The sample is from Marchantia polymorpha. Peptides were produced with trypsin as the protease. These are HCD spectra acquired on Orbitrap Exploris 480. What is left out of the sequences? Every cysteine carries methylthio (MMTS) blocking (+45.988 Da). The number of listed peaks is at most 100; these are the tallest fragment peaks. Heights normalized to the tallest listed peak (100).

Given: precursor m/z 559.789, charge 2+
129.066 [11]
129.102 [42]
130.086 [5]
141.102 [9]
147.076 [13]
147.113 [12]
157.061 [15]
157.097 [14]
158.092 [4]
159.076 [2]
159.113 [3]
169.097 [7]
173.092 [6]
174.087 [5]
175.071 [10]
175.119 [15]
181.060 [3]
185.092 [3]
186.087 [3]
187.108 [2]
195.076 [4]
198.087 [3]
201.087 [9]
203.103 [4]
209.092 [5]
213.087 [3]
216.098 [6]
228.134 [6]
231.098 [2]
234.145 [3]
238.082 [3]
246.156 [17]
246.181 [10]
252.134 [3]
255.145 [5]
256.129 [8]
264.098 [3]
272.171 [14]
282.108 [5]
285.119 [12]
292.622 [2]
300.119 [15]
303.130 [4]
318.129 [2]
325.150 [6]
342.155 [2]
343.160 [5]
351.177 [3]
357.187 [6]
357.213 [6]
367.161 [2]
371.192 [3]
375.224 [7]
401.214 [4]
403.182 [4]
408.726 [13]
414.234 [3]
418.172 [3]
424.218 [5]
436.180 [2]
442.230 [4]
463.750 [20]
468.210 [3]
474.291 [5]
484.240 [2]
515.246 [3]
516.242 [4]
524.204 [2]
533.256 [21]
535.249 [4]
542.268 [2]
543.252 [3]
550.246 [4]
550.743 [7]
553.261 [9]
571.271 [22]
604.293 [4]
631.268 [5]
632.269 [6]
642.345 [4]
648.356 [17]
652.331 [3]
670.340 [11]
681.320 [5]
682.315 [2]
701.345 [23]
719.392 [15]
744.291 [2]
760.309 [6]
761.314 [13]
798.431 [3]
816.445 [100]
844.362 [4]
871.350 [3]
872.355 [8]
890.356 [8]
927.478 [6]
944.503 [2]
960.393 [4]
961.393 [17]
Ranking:
- SSQPASSVEVK | firm
Modifications: none; Formula: C46H79N13O19; Calculated mass: 1117.5615 Da; Matched intensity: 45%; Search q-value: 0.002
Annotated peaks: 129.102 (y1-H2O), 130.086 (y1-NH3), 147.076 (a2), 147.113 (y1), 157.061 (b2-H2O), 175.071 (b2), 246.181 (y2), 256.129 (int. PAS), 285.119 (b3-H2O), 303.130 (b3), 343.160 (int. PASS), 357.213 (y3-H2O), 375.224 (y3), 403.182 (int. SSVE), 408.726 (y8²⁺), 442.230 (int. PASSV), 463.750 (y9-H2O²⁺), 474.291 (y4), 571.271 (int. PASSVE), 648.356 (y6), 719.392 (y7), 798.431 (y8-H2O), 816.445 (y8), 927.478 (y9-NH3), 944.503 (y9)
Likely co-fragmented peptide: ETSVPAPSDSK, charge 2, m/z 559.27; its peaks: 231.098 (b2), 234.145 (y2), 318.129 (b3), 533.256 (y5), 604.293 (y6), 701.345 (y7)